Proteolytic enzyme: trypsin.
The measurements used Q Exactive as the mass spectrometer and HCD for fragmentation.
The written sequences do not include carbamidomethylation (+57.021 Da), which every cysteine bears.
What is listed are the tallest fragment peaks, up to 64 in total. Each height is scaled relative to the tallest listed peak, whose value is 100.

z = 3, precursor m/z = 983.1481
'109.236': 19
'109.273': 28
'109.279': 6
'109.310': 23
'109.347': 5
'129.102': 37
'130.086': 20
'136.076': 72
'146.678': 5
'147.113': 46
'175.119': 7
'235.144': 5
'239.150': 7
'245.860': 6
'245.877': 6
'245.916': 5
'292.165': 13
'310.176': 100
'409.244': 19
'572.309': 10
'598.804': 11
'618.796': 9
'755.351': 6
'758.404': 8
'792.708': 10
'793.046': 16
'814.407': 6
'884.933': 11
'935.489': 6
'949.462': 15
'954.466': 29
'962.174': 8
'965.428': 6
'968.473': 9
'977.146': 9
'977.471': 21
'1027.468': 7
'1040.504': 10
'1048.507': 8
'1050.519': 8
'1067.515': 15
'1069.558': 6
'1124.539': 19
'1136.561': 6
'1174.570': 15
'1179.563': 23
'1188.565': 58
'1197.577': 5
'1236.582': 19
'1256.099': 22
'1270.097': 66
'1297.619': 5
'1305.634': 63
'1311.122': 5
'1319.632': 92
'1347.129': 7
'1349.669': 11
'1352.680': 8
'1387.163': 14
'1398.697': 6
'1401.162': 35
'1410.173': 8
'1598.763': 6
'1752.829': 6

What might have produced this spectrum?
1. VREQYTTATEGICIERPENQYVYK (0.99)

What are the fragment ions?
y(1)-H2O 129.102
y(1)-NH3 130.086
imm Y 136.076
y(1) 147.113
b(2)-NH3 239.150
y(2)-H2O 292.165
y(2) 310.176
y(3) 409.244
y(4) 572.309
y(9)²⁺ 598.804
b(11)²⁺ 618.796
b(13)²⁺ 755.351
y(6) 814.407
y(14)²⁺ 884.933
b(16)²⁺ 954.466
p-H2O³⁺ 977.146
p-NH3³⁺ 977.471
y(8) 1040.504
b(9) 1050.519
b(18)²⁺ 1067.515
b(19)²⁺ 1124.539
b(10) 1179.563
b(20)²⁺ 1188.565
b(11) 1236.582
b(21)²⁺ 1270.097
b(22)-NH3²⁺ 1311.122
b(22)²⁺ 1319.632
b(12) 1349.669
b(23)²⁺ 1401.162
y(12) 1598.763

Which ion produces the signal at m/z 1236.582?
At m/z 1236.582 the ion is b(11), which denotes the first 11 residues (VREQYTTATEG), charge 1+.